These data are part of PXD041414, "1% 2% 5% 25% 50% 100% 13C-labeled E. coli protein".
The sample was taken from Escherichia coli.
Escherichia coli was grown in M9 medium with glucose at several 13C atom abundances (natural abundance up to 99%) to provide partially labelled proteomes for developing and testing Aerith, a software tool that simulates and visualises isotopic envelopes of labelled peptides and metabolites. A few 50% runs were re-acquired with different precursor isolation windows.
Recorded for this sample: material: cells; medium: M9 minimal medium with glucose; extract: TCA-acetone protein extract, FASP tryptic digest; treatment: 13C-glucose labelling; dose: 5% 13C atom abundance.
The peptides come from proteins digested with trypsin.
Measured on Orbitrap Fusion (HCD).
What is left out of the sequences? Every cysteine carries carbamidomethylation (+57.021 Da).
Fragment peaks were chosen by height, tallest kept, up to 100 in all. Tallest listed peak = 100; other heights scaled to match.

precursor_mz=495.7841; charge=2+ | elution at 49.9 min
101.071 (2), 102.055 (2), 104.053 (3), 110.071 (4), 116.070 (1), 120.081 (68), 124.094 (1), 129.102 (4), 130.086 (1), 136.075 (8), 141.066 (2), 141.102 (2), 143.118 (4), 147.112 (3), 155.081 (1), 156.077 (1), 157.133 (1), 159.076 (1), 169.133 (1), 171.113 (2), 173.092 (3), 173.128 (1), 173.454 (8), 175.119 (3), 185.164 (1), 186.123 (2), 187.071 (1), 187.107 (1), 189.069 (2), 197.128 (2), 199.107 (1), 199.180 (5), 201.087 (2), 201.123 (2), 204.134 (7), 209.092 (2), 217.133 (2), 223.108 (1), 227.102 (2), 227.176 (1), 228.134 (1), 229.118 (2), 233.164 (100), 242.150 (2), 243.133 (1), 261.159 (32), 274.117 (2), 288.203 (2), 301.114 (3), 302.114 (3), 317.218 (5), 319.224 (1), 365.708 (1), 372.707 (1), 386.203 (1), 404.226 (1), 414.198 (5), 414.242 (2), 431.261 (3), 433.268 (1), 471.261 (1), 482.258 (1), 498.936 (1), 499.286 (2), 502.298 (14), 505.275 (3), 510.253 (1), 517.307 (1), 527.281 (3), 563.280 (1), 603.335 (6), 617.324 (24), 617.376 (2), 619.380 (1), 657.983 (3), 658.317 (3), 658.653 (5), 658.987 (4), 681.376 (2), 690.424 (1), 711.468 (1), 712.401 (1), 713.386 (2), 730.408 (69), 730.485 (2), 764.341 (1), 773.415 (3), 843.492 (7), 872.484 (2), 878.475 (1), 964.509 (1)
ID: FLLDANLGK (almost certain)
PTMs: none
Molecular formula: C46H75N11O13
Theoretical neutral mass: 989.5546 Da
Mass error: -0.9 ppm
Share of listed intensity explained: 74%
Protein match: Pyruvate kinase II (pykA, P21599)
Location: 94-102
Neutral mass: 989.554 Da
Explained peaks: 233.164 = a2 | 730.408 = y7 | 120.081 = F immonium | 261.159 = b2 | 617.324 = y6 | 502.298 = y5 | 204.134 = y2 | 843.492 = y8 | 317.218 = y3 | 414.198 = internal LDAN | 199.180 = internal LL-CO | 129.102 = y1-H2O | 143.118 = internal LG-CO | 147.112 = y1 | 431.261 = y4 | 301.114 = internal DAN | 186.123 = y2-H2O | 201.123 = internal LD-CO | 171.113 = internal LG | 229.118 = internal LD | 713.386 = y7-NH3 | 227.176 = internal LL | 130.086 = y1-NH3 | 159.076 = internal DA-CO | 471.261 = b4-H2O | 228.134 = internal NL | 187.071 = internal DA | 712.401 = y7-H2O | 365.708 = y7^2+ | 187.107 = y2-NH3